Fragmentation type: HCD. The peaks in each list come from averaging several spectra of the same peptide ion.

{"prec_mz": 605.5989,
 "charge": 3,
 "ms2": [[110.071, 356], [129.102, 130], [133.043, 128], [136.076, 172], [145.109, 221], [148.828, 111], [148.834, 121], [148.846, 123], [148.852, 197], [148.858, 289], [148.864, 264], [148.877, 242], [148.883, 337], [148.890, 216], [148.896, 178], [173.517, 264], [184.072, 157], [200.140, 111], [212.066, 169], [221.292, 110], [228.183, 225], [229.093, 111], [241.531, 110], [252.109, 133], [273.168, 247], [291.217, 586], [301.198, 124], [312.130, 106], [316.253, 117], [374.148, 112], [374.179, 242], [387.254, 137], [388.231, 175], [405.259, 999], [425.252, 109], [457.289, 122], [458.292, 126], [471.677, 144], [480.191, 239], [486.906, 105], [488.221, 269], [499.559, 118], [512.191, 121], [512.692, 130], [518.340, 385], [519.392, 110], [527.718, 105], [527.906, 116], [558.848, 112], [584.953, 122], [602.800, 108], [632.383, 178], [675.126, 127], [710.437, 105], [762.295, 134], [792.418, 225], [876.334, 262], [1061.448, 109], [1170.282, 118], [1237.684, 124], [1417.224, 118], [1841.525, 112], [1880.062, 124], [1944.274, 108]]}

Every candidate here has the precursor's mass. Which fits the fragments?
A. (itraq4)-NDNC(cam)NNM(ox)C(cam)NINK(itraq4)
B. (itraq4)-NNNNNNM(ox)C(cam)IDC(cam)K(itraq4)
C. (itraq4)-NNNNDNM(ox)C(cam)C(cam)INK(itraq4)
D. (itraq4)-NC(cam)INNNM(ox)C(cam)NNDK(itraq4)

A - (itraq4)-NDNC(cam)NNM(ox)C(cam)NINK(itraq4).

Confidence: almost certain
Annotation:
mz,ion
133.043,imm C(cam)
145.109,intact tag
291.217,y1
374.179,b2
388.231,y2-17
405.259,y2
488.221,b3
518.340,y3
632.383,y4
762.295,b5
792.418,y5
876.334,b6